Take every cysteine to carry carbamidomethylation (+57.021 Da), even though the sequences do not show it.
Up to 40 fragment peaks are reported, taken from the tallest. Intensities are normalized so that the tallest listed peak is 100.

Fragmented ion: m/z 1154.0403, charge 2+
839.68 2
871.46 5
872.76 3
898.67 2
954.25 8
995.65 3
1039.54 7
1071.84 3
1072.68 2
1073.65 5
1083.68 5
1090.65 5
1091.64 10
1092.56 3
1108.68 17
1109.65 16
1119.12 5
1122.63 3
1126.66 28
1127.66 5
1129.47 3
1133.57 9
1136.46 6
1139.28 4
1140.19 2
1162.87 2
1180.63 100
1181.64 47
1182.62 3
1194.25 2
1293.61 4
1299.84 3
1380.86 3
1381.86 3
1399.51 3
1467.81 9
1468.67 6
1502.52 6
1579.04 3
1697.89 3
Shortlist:
1) LDGNPLTQSSLPPDMYECLR at M+1, 90%
Elemental formula: C98H156N26O34S2; Monoisotopic mass: 2305.0719 Da; Intensity explained: 70%; Protein: Lumican (Lum, P51885); Residues: 311-330; Protein's organism: Mus musculus; Order taken from the database: L1-D2, G3-N4, P5-Q8, P13-D14, M15-R20
Ions assigned:
1180.63 y9
1181.64 y9 M+1
1126.66 b11
1108.68 b11-H2O
1467.81 y12
954.25 y16++
1039.54 y18++
1468.67 y12 M+1
1083.68 y8
871.46 y6
1127.66 b11 M+1
1293.61 y10
995.65 b10-H2O
1380.86 y11
1381.86 y11 M+1
898.67 a9

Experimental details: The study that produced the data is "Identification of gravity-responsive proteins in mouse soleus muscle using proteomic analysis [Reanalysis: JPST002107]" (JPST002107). Sample organism: Mus musculus. For digestion, trypsin was used. Fragmentation was carried out by CID, with LTQ Orbitrap Elite as the instrument. Fragment m/z values are accurate only to about 0.5.